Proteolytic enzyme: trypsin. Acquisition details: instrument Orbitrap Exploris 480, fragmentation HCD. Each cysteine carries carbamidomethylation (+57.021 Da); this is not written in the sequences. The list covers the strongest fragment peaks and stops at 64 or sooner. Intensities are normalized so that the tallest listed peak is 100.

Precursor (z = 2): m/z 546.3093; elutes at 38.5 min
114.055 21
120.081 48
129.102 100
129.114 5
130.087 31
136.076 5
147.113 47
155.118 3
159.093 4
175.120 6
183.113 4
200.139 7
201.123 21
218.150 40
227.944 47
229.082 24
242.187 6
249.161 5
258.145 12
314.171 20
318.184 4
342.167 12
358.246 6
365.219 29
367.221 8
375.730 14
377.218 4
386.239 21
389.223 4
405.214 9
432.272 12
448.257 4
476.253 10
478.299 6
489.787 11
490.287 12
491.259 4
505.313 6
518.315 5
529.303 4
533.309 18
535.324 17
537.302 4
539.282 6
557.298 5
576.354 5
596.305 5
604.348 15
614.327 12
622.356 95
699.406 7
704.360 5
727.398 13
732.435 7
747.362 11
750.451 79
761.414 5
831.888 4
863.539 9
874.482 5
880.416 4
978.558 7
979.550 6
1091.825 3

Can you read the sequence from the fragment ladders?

A precursor at m/z 546.3093 with charge 2+ means a neutral mass of 1090.604 Da.

y ladder as read from the C-terminus, with water plus a proton (19.018) as the base:
y1 147.113: +128.095 = K
y2 218.150: +71.037 = A
y3 365.219: +147.069 = F
y4 478.299: +113.080 = L/I
y5 535.324: +57.025 = G
y6 622.356: +87.032 = S
y7 750.451: +128.095 = K
y8 863.539: +113.088 = L/I
y9 978.558: +115.019 = D
Remainder from the last y ion to MH+: 113.05 = A with the terminal +42.01

b-ion series, N-terminus onward, starting at 1.007 (a proton):
b1 114.055: +113.048 = A with the terminal +42.01
b2 229.082: +115.027 = D
b3 342.167: +113.085 = L/I
b5 557.298: +215.131 = a mass that would fit K + S
b7 727.398: +170.100 = a mass that would fit A + V, or G + L/I
What remains between the final b ion and the whole peptide (MH+, less water)? 346.20 = a gap, not read here

The sequence assigned to this spectrum is (+42.01)-ADIKSGIFAK, and its computed mass is 1090.602 Da. Note that the steps do not separate L from I.

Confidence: 0.99
Explained peaks: 114.055 = b1, 120.081 = imm F, 129.102 = y1-H2O, 130.087 = y1-NH3, 147.113 = y1, 200.139 = y2-H2O, 201.123 = y2-NH3, 218.150 = y2, 229.082 = b2, 242.187 = internal IK, 258.145 = internal SGI, 314.171 = a3, 318.184 = internal GIF, 342.167 = b3, 365.219 = y3, 367.221 = y7-NH3^2, 375.730 = y7^2, 386.239 = internal IKSG, 405.214 = internal SGIF, 432.272 = y8^2, 478.299 = y4, 489.787 = y9^2, 490.287 = y9^2 13C, 535.324 = y5, 537.302 = p-H2O^2, 539.282 = b5-H2O, 557.298 = b5, 596.305 = b6-H2O, 604.348 = y6-H2O, 622.356 = y6, 699.406 = a7, 727.398 = b7, 732.435 = y7-H2O, 750.451 = y7, 863.539 = y8, 978.558 = y9